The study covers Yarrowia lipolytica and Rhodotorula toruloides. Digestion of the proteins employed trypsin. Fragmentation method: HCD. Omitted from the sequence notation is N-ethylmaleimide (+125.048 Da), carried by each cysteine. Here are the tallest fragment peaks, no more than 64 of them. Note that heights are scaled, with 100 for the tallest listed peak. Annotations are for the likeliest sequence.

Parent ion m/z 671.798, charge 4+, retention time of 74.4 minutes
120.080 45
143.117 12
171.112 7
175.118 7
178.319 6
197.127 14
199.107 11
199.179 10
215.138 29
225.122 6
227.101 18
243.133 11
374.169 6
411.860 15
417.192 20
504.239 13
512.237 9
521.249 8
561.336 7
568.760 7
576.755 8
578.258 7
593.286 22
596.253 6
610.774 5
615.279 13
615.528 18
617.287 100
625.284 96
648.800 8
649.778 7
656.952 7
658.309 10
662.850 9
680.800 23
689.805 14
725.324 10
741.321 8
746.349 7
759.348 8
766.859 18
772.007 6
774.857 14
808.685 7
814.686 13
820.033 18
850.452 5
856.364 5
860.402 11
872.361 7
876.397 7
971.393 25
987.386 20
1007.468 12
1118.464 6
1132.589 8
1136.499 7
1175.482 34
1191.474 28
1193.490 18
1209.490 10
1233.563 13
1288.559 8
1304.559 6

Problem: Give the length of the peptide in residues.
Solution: It has 22 residues.

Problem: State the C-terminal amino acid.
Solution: Arginine, symbol R.

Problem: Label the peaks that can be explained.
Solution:
  175.118 y(1) +R
  521.249 y(4) +NTM
  658.309 y(5) +H
  759.348 y(6) +T
  860.402 y(7) +T
  1007.468 y(8) +F
  504.239 y(8)^2
  568.760 y(9)^2 +E
  1233.563 y(10) +P
  617.287 y(10)^2
  411.860 y(10)^3
  766.859 y(13)^2 +GLE
  814.686 y(20)^3
  243.133 b(2) +EI
  1209.490 b(10)
  225.122 b(2)-H2O
  578.258 b(5)-H2O
  725.324 b(6)-H2O
  872.361 b(7)-H2O
  987.386 b(8)-H2O
  1191.474 b(10)-H2O
  1304.559 b(11)-H2O
  215.138 a(2)
  143.117 internal GL-CO
  171.112 internal GL
  199.107 internal EP-CO
  227.101 internal EP
  374.169 internal PEF
  120.080 imm. F

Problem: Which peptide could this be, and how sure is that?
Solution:
#1 EIESHFM(ox)DFGLEPEFTTHNTMR, confident

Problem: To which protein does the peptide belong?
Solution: Elongation factor 3 (Rt10032_c08g3424, A0A511KGA9, Rhodotorula toruloides), residues 899 to 920; the same sequence is also encoded elsewhere (other genes: 2).

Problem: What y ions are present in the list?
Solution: y1, y4, y5, y6, y7, y8, y9, y10, y13 and y20.

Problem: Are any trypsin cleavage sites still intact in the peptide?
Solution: No missed cleavages.

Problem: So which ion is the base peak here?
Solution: The ion at m/z 617.287 is y(10)^2, corresponding to the last 10 residues (PEFTTHNTMR), charge 2+.